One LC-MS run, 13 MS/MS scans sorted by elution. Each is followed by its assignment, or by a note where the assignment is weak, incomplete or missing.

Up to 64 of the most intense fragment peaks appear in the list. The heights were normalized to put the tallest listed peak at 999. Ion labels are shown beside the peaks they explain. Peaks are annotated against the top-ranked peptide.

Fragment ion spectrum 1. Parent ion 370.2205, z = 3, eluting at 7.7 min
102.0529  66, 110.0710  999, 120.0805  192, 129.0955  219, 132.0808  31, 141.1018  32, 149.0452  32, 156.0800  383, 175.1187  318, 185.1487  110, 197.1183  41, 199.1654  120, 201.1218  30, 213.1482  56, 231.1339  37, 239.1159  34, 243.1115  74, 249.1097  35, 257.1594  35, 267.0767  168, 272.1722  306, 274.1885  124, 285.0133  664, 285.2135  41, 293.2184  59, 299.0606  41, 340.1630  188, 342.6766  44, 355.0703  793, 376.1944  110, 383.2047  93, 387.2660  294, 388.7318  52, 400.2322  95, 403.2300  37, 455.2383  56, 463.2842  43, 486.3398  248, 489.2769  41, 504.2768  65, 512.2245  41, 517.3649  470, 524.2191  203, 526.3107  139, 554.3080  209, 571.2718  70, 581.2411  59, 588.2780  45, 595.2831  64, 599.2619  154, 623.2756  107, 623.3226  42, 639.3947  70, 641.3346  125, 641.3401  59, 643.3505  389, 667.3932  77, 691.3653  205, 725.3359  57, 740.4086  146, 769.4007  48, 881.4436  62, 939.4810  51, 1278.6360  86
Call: no reliable match
Precursor neutral mass: 1107.640 Da

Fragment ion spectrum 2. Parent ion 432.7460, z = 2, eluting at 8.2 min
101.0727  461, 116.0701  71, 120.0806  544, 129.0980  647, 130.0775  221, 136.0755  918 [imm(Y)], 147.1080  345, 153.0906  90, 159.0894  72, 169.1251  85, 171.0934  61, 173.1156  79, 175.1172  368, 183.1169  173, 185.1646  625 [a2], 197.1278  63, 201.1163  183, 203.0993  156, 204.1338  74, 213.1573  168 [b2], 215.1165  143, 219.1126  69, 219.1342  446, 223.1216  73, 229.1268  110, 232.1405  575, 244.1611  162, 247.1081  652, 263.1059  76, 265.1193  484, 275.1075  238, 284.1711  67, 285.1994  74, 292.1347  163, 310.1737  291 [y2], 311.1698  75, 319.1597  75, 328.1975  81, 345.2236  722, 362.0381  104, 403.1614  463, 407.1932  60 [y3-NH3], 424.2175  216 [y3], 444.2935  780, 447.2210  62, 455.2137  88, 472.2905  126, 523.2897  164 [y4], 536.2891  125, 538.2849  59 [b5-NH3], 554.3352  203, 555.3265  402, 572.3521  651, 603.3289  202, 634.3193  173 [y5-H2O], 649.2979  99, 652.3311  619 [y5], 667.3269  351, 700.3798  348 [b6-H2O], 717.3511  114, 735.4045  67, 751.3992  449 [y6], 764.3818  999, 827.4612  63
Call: IVEVNYK (confidence 0.90)
Elemental formula: C40H65N9O12
Mass error: +2.5 ppm
Precursor neutral mass: 863.477 Da

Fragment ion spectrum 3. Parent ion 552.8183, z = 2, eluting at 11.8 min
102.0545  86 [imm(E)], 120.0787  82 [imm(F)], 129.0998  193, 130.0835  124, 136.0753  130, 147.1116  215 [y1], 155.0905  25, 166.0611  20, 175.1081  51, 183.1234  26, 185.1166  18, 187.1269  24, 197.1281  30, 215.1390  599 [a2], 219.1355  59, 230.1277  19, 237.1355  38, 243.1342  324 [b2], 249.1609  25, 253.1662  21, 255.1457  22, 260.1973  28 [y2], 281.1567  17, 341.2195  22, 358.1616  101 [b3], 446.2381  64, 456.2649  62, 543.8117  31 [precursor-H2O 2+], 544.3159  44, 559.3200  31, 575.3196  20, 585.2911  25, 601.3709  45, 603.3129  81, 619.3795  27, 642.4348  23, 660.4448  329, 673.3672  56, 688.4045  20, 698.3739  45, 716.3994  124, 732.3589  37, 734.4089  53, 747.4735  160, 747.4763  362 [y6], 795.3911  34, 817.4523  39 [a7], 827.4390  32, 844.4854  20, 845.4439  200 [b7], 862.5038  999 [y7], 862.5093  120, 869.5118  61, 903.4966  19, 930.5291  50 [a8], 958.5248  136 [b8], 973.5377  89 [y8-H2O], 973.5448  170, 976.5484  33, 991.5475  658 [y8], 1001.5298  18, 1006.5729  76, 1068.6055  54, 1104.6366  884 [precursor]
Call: LEDIIFNLK (confidence 0.65) or anything else (confidence 0.35)
Precursor neutral mass: 1103.622 Da

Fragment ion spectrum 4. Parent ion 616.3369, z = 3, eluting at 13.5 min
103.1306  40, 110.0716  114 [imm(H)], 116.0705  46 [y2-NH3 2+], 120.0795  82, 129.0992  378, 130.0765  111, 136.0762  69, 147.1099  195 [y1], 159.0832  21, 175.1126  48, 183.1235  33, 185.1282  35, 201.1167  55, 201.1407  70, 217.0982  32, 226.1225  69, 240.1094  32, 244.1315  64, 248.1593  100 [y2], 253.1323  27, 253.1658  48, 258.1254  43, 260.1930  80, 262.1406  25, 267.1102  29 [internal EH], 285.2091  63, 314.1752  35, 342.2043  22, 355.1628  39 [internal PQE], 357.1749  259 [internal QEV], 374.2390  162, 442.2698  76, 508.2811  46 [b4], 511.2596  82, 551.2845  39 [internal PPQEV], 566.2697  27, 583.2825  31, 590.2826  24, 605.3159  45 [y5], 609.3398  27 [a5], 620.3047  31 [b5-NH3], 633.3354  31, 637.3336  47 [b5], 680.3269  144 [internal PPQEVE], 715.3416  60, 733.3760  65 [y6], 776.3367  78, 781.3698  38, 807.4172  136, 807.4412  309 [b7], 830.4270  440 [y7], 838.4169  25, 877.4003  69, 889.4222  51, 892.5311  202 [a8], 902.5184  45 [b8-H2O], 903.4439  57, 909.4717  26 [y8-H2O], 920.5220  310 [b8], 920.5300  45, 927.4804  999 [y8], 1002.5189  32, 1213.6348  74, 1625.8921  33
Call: KLEHELGIPPQEVETK (confidence 0.99)
Elemental formula: C82H135N21O27
Mass error: +2.8 ppm
Precursor neutral mass: 1845.989 Da

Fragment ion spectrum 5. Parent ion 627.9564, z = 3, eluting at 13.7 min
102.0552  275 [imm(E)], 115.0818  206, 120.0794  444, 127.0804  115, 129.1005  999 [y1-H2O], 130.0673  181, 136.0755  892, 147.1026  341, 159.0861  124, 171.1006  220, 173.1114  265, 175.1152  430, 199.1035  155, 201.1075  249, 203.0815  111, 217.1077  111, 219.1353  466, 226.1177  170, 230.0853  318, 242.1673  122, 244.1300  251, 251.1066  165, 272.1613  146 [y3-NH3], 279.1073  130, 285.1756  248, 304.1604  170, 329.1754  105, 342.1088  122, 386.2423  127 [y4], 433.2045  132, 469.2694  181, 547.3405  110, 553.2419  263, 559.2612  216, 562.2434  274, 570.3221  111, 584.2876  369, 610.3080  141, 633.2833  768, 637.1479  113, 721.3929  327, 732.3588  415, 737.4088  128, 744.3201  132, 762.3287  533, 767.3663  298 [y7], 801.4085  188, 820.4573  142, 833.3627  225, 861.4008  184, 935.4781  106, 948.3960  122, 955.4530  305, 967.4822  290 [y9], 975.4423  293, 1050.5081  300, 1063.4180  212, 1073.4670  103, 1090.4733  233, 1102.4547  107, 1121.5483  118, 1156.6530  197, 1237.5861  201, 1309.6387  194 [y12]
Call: DNEDVNDISIHDEPAAK (confidence 0.60) or anything else (confidence 0.40)
Precursor neutral mass: 1880.847 Da

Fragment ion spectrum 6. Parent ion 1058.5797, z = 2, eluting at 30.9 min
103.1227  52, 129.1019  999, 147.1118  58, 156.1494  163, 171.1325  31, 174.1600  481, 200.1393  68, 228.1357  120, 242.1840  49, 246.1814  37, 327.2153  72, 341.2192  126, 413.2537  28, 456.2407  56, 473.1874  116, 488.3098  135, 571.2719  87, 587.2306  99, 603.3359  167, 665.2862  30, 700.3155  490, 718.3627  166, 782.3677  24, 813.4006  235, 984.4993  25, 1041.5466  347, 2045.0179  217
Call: none found
Precursor neutral mass: 2115.145 Da

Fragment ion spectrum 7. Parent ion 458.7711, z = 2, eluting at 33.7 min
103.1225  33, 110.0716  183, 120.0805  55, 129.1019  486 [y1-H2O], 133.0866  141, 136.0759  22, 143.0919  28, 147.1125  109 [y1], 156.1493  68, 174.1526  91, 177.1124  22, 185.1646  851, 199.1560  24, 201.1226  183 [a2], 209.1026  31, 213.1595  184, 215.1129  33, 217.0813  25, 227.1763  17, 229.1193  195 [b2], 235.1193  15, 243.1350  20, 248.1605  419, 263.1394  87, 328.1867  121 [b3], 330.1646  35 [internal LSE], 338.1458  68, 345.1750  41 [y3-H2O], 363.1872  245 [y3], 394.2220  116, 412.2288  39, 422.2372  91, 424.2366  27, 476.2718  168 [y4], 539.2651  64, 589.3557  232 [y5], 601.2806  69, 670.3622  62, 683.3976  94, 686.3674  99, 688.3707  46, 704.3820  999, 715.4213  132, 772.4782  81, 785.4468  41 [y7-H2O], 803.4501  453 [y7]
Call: IDVLLSEK (confidence 0.90)
Elemental formula: C41H73N9O14
Mass error: -0.1 ppm
Precursor neutral mass: 915.528 Da

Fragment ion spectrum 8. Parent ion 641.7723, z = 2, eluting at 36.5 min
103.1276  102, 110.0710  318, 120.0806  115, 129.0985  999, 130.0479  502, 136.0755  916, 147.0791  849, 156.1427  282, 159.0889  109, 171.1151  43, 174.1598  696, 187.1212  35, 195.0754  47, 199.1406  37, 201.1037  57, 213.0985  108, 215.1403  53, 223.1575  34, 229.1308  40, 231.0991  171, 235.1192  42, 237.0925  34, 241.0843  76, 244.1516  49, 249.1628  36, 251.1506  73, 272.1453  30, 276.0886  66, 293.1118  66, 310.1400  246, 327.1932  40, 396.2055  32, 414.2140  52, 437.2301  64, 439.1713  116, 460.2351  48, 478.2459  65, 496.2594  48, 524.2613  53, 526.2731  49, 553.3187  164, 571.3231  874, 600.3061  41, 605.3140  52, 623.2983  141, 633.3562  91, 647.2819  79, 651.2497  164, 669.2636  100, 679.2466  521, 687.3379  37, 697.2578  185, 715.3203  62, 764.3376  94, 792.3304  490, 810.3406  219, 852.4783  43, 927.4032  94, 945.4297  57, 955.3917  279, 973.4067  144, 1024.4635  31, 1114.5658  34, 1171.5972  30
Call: unassigned
Precursor neutral mass: 1281.530 Da

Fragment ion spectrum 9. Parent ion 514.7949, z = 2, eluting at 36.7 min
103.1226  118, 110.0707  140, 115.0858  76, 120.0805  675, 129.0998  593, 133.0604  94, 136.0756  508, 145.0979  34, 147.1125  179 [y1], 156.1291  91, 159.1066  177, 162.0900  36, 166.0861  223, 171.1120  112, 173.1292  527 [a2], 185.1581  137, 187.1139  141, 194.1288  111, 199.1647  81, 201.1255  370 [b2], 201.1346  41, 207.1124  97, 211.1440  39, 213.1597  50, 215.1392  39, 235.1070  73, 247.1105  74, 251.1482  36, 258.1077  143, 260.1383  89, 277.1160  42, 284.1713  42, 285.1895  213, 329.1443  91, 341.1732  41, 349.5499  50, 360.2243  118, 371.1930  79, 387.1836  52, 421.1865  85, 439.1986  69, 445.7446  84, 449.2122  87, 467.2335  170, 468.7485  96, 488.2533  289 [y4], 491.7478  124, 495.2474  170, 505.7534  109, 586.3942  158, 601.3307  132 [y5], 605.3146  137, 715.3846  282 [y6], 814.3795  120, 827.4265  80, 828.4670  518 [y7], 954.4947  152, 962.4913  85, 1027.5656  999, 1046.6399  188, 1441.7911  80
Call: SILNLPM[+15.9949]PK (confidence 0.80) or anything else (confidence 0.20)
Precursor neutral mass: 1027.575 Da

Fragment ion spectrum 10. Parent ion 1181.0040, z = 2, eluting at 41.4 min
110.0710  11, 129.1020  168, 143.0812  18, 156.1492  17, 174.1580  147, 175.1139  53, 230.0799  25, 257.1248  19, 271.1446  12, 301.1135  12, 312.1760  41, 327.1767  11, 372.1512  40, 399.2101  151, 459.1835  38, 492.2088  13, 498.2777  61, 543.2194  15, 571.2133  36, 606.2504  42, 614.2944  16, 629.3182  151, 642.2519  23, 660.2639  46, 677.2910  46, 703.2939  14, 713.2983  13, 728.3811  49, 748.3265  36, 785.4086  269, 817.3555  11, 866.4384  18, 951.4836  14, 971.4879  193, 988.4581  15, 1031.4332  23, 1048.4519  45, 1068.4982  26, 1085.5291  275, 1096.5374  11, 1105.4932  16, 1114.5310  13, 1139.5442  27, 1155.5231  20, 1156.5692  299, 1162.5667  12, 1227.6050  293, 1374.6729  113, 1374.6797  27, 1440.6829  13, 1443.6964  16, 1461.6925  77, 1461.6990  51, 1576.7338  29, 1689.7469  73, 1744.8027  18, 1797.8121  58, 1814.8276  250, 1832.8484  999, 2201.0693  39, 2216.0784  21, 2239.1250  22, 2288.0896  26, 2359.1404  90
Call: no peptide assigned
Precursor neutral mass: 2359.993 Da

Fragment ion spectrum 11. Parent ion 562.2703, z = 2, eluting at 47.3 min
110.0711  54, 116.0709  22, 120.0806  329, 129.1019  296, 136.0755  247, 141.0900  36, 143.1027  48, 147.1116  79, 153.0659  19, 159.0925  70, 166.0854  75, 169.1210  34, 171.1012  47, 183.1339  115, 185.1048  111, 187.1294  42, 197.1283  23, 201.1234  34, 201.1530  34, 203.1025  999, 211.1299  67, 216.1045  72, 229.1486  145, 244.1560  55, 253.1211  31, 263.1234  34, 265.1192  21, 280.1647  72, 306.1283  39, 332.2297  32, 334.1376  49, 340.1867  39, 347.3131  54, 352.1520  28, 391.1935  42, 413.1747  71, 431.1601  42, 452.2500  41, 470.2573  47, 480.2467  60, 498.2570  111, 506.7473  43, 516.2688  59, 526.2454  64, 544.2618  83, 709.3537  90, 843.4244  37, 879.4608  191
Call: no confident match
Precursor neutral mass: 1122.526 Da

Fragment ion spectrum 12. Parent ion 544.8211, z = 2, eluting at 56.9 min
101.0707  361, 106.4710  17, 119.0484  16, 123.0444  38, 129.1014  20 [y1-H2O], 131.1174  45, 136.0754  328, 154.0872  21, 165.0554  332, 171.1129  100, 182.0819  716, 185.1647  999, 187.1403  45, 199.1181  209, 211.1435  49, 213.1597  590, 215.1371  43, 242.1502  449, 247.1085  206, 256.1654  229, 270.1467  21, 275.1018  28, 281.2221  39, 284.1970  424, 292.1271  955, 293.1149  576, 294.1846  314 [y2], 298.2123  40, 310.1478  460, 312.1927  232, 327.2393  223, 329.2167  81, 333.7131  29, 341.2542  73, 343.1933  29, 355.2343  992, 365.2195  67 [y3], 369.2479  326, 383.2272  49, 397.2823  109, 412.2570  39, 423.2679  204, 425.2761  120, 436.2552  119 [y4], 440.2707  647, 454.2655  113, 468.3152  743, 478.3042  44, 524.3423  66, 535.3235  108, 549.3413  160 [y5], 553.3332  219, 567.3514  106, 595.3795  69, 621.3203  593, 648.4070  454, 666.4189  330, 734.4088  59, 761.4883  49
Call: LDPITLAAFK (confidence 0.30) or anything else (confidence 0.70)
Precursor neutral mass: 1087.628 Da

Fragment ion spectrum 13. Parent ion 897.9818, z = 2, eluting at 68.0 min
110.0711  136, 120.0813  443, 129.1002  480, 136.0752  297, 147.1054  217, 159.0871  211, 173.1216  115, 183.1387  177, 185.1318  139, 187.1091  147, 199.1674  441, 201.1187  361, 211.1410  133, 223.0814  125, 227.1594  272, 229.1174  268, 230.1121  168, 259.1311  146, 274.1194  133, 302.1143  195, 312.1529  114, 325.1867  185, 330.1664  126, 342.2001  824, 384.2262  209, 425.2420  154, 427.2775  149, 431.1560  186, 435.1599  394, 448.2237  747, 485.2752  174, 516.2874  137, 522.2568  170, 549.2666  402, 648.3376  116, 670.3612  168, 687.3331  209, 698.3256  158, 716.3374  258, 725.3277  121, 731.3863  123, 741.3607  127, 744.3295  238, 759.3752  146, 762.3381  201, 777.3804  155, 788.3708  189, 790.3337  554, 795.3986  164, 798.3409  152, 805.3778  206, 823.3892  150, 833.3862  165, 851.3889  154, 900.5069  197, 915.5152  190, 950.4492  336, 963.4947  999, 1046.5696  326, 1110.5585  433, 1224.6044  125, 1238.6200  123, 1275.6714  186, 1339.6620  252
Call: no reliable match
Precursor neutral mass: 1793.949 Da

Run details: Proteins were subjected to digestion with trypsin.